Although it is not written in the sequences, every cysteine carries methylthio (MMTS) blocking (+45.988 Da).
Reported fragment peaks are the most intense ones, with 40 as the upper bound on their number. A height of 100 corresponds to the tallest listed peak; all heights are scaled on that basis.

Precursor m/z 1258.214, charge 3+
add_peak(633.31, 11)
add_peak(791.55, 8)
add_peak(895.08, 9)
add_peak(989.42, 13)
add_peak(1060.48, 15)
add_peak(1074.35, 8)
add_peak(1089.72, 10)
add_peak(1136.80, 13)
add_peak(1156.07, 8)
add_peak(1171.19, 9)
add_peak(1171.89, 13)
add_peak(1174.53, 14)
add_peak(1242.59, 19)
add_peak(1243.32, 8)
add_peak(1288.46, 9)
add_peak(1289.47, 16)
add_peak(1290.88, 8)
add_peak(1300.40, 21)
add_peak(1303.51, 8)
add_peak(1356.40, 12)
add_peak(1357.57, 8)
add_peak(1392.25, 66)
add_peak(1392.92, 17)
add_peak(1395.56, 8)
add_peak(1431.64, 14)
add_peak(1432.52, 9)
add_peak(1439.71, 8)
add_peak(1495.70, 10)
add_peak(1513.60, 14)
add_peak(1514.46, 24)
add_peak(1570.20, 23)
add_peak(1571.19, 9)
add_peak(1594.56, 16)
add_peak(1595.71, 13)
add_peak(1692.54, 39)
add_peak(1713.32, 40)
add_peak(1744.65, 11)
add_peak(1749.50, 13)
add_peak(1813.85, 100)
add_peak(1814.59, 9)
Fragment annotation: [(633.31, "y5"), (989.42, "y8 +NEL"), (1060.48, "y9 +A"), (1288.46, "y11 +DL"), (1089.72, "y18 2+"), (1171.19, "y19 2+ +Y"), (1495.70, "y24 2+"), (1713.32, "y28 2+"), (1174.53, "b10"), (1303.51, "b11 +E"), (1744.65, "b14 +EYC"), (1243.32, "b20 2+"), (1392.25, "b23 2+ +DLA"), (1514.46, "b25 2+ +NE"), (1692.54, "b28 2+ +LDE"), (1749.50, "b29 2+ +L"), (1813.85, "b30 2+ +E"), (1300.40, "b21 2+ or y21 2+")]
Best match: YALPPQIFN[Deamidated]EEEYCGDYEEFDLANELDELEK (prob. 45%) / YALPPQIFNEEEYCGDYEEFDLANELDELEK with an M+1 precursor (prob. 20%) / YALPPQ[Deamidated]IFNEEEYCGDYEEFDLANELDELEK (prob. 10%) / YALPPQIFNEEEYCGDYEEFDLAN[Deamidated]ELDELEK (prob. 5%)

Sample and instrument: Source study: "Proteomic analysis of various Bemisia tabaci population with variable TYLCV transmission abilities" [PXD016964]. Sample origin: Bemisia tabaci. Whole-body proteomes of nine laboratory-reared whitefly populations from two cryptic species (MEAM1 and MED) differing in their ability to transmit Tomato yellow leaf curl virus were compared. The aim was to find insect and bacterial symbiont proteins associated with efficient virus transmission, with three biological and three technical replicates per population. Experimental condition: material: whole adult insects; medium: cotton seedlings. The sample was digested using trypsin. Instrument: LTQ Orbitrap Velos. Fragment m/z values are accurate only to about 0.5.